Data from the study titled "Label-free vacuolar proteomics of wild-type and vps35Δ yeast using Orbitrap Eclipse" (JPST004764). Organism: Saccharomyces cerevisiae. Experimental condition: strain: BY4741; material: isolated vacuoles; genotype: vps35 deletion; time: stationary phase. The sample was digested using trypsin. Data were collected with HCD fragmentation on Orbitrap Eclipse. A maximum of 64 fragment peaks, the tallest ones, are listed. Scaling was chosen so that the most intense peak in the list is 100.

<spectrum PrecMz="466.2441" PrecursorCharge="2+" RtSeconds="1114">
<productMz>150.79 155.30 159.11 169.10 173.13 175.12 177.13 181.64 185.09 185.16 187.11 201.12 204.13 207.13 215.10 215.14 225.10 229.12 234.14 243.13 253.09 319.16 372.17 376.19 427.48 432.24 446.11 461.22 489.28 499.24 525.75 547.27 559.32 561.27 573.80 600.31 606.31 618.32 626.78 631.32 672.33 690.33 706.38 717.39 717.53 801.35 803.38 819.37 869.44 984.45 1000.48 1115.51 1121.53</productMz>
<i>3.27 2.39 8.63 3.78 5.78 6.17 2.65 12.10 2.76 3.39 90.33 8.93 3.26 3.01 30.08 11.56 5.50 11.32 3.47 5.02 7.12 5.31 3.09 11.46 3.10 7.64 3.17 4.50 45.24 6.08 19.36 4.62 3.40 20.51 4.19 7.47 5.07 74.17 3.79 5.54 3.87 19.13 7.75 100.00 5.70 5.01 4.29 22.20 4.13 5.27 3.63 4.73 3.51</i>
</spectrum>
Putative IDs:
1. DVVEINSR - 0.99
Mods: none
Molecular formula: C38H66N12O15
Monoisotopic mass: 930.4771 Da
Mass error: -3.7 ppm
Matched intensity: 61%
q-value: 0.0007
Protein: Protein YIP4 (YIP4, P53093)
Protein positions: 55-62
Taxon: Saccharomyces cerevisiae
Order not shown by the fragments: D1-V2, N6-S7
Peaks accounted for: y1 (175.12), a2 (187.11), internal VE-CO (201.12), b2 (215.10), internal EI-CO (215.14), internal VE (229.12), internal EI (243.13), y3 (376.19), y4 (489.28), y5-H2O (600.31), y5 (618.32), y6 (717.39)